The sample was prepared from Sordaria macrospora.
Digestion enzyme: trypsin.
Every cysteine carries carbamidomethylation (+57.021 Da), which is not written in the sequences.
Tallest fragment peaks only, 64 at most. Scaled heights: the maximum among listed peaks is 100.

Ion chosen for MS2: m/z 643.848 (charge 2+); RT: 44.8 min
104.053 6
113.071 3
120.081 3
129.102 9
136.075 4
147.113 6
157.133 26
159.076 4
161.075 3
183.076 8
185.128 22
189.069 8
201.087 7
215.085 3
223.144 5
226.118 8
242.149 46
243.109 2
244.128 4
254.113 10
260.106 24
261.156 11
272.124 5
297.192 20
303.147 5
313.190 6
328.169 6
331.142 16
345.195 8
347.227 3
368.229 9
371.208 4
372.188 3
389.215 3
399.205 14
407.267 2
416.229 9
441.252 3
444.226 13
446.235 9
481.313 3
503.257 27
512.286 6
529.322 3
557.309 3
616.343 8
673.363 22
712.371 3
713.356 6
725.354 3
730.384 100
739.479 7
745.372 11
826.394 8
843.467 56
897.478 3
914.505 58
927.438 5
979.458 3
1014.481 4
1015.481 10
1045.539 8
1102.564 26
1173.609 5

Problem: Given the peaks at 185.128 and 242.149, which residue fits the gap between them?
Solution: The distance between the peaks is 57.021, which fits the residue mass of glycine (G), 57.021.

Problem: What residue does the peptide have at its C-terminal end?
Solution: It is lysine (K).

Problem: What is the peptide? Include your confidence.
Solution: LAGMALGGLGGQNK
Probability correct: 99%
Runners-up: -

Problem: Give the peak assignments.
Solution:
730.384 → y8
914.505 → y10
843.467 → y9
242.149 → b3
503.257 → y5
157.133 → a2
1102.564 → y12
260.106 → int AGM
185.128 → b2
673.363 → y7
331.142 → int AGMA
444.226 → b5
261.156 → y2
416.229 → a5
129.102 → y1-H2O
446.235 → y4
616.343 → y6
1045.539 → y11
189.069 → int GM
147.113 → y1
713.356 → y8-NH3
104.053 → immonium M
1173.609 → y13
244.128 → y2-NH3
161.075 → int GM-CO
372.188 → y3-NH3
557.309 → b6
389.215 → y3
897.478 → y10-NH3
243.109 → int QN

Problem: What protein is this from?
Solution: Uncharacterized protein (SMACR_00823, A0A8S9A2A6), residues 228 to 241.

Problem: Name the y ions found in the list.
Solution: y1, y2, y3, y4, y5, y6, y7, y8, y9, y10, y11, y12 and y13.

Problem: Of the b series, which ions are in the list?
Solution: b2, b3, b5 and b6.

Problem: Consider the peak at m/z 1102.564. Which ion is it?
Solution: m/z 1102.564 = y12; the last 12 residues (GMALGGLGGQNK), charge 1+.